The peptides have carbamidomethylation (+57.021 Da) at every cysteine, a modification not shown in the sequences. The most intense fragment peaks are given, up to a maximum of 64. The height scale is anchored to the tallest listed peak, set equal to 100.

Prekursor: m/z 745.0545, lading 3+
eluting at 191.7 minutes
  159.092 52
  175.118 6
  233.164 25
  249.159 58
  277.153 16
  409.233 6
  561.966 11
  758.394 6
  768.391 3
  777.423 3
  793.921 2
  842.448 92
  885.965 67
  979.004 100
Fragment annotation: 175.12 (y1+ +R), 793.92 (y14++), 842.45 (y15++ +P), 885.97 (y16++ +S), 979.00 (y17++ +W), 277.15 (b2+ +YL), 249.16 (a2+), 159.09 (W immonium)
Rank 1: YLWSPAAQEIAANNYLRPR
Estimated probability: 0.90
Modified residues: none
Calculated mass: 2232.1440 Da
Bond coverage: 5 of 18
Source protein: Sulfate ABC transporter (sbp-I, Q88EZ5)
Location: 266-284
Taxon: Pseudomonas putida
Observed mass: 2232.142 Da

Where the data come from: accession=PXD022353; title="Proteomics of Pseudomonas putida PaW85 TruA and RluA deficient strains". Sample origin: Pseudomonas putida KT2440. Conditions of this sample: strain: PaW85 (KT2440 isogenic); material: whole cells; genotype: wild type; medium: M9 glucose + casamino acids; time: mid-log phase. The protease here was trypsin. The peptides were measured on LTQ Orbitrap XL.